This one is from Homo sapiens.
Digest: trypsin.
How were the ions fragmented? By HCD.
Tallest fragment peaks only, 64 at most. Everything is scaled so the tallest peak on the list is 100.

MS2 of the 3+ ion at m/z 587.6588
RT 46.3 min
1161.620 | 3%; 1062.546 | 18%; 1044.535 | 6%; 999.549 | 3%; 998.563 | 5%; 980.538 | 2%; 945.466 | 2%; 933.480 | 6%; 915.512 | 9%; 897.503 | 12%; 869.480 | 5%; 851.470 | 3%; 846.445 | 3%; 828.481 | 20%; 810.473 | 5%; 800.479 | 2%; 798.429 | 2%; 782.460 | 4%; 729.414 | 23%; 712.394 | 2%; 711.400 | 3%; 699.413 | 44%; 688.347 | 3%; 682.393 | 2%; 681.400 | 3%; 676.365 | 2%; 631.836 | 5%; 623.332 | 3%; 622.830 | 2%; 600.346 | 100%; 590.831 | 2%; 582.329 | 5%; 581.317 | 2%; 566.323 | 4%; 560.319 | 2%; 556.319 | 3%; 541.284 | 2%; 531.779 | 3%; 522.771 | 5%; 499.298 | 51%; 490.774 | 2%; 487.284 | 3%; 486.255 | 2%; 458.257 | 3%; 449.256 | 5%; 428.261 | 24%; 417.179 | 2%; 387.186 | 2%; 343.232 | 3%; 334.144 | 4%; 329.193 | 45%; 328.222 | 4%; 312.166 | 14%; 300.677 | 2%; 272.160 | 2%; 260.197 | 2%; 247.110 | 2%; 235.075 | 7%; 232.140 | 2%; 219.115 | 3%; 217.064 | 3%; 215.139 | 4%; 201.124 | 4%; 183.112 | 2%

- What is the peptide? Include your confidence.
  KTLSGLEVSM[Oxidation]VTAVPGR (99%)

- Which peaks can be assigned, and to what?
  600.346 (y6) | 499.298 (y5) | 329.193 (y3) | 699.413 (y7) | 428.261 (y4) | 729.414 (b7) | 828.481 (b8) | 1062.546 (b10) | 312.166 (y3-NH3) | 897.503 (b9-H2O) | 915.512 (b9) | 235.075 (internal-SM[Oxidation]) | 933.480 (y9) | 1044.535 (b10-H2O) | 522.771 (b10-H2O^2) | 449.256 (b9-H2O^2) | 869.480 (y9-CH4SO) | 810.473 (b8-H2O) | 582.329 (y6-H2O) | 631.836 (b12^2) | 566.323 (precursor-CH4SO^3) | 334.144 (internal-VSM[Oxidation]) | 201.124 (internal-LS) | 215.139 (internal-TL) | 711.400 (b7-H2O) | 1161.620 (b11) | 846.445 (y8) | 531.779 (b10^2) | 623.332 (b12-H2O^2 iso1) | 217.064 (internal-SM[Oxidation]-H2O) | 681.400 (y7-H2O) | 458.257 (b9^2) | 343.232 (b3) | 219.115 (internal-M[Oxidation]V-CO) | 487.284 (b5) | 387.186 (internal-SGLE) | 232.140 (y2) | 682.393 (y7-NH3) | 622.830 (b12-H2O^2) | 183.112 (internal-LS-H2O) | 272.160 (internal-VTA) | 581.317 (b11^2) | 247.110 (internal-M[Oxidation]V) | 300.677 (y6^2)

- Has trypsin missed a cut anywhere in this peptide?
  1, after K1.

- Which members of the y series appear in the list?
  y2, y3, y4, y5, y6, y7, y8 and y9.

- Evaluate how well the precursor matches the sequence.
  m/z (calc) = 587.6573; error = +2.5 ppm.

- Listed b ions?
  b3, b5, b7, b8, b9, b10, b11 and b12.